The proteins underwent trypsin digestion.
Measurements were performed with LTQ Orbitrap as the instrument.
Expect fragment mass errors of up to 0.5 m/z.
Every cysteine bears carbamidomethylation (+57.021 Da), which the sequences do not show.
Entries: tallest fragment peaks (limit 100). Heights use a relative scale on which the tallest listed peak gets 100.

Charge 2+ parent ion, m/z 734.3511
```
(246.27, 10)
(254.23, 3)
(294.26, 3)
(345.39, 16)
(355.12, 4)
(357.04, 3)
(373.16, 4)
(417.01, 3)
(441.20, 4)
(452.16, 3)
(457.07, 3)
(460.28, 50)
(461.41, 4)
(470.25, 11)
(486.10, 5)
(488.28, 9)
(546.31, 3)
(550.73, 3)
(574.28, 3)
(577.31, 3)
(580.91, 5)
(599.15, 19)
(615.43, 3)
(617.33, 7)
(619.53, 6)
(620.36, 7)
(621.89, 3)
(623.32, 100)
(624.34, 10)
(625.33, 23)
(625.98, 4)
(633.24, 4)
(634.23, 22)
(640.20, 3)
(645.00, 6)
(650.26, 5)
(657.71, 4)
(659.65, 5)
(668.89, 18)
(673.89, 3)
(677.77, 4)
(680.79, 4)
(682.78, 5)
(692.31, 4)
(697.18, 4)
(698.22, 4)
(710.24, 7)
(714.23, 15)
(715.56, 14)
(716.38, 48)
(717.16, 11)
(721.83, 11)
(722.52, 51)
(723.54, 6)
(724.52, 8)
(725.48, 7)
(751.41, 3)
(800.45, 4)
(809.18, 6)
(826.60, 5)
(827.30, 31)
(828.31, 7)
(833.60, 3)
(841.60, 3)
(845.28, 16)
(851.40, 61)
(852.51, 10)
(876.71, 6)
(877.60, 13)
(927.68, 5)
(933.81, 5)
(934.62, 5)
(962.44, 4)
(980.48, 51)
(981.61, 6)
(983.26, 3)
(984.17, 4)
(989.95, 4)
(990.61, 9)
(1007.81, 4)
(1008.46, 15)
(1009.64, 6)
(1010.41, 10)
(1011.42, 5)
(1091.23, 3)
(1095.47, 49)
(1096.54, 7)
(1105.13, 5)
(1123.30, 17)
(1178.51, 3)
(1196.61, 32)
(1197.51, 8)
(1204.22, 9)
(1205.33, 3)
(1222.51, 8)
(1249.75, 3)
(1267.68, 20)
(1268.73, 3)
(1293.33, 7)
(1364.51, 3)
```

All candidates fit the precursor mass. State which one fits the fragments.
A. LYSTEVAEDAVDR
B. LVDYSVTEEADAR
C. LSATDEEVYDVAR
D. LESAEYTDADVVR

Final answer: C, LSATDEEVYDVAR.

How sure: 99%
What each peak is: 623.32 y5; 851.40 y7; 980.48 y8; 722.52 y6; 460.28 y4; 1095.47 y9; 1196.61 y10; 827.30 b8-H2O; 625.33 y11-H2O 2+; 634.23 y11 2+; 1267.68 y11; 599.15 y10 2+ or b6-H2O; 668.89 y12-H2O 2+; 345.39 y3; 845.28 b8; 1008.46 b9; 470.25 b5-H2O; 852.51 y7 iso1; 624.34 y5 iso1; 246.27 y2; 488.28 b5; 1222.51 b11; 1197.51 y10 iso1; 828.31 b8-H2O iso1; 617.33 b6; 1096.54 y9 iso1; 723.54 y6 iso1; 1009.64 b9 iso1; 981.61 y8 iso1; 373.16 b4; 962.44 y8-H2O; 355.12 b4-H2O; 461.41 y4 iso1; 1268.73 y11 iso1; 1178.51 y10-H2O; 254.23 b3-H2O